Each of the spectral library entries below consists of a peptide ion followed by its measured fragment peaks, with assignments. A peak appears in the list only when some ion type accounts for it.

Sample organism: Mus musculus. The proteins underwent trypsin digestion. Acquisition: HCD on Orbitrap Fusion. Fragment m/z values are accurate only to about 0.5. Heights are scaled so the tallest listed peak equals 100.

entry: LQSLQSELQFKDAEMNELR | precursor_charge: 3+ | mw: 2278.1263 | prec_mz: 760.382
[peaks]
175.12 / 12.4 "y1"
225.08 / 13.0 "b2-NH3"
242.20 / 30.0 "b2"
329.15 / 13.1 "b3"
531.22 / 17.5 "y4"
855.67 / 40.6 "y14²⁺"
875.41 / 15.4 "b15²⁺"
919.62 / 22.5 "y15²⁺"
960.34 / 21.4 "y8-NH3"
977.44 / 22.6 "y8"
1019.72 / 100.0 "y17²⁺"
1105.39 / 13.2 "y9"
Confidence: 0.99

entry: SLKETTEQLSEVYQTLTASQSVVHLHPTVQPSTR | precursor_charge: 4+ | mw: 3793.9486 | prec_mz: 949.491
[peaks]
136.08 / 13.1 "imm Y"
175.06 / 8.3 "y1"
460.33 / 9.6 "y4"
637.03 / 10.3 "y11²⁺"
779.62 / 13.7 "y14²⁺"
789.44 / 10.6 "b7"
885.48 / 24.8 "y8"
922.79 / 62.4 "y17²⁺ or y25³⁺"
973.27 / 100.0 "y18²⁺"
1022.51 / 13.5 "y9"
1023.48 / 10.3 "y9+i"
1029.77 / 51.4 "y19²⁺"
1080.32 / 75.8 "y20²⁺"
1144.33 / 40.7 "y21²⁺"
1174.17 / 9.4 "b32³⁺"
1225.87 / 31.8 "y22²⁺"
1246.70 / 10.7 "b11"
1345.67 / 13.2 "b12"
1346.66 / 9.4 "b12+i"
Confidence: 0.99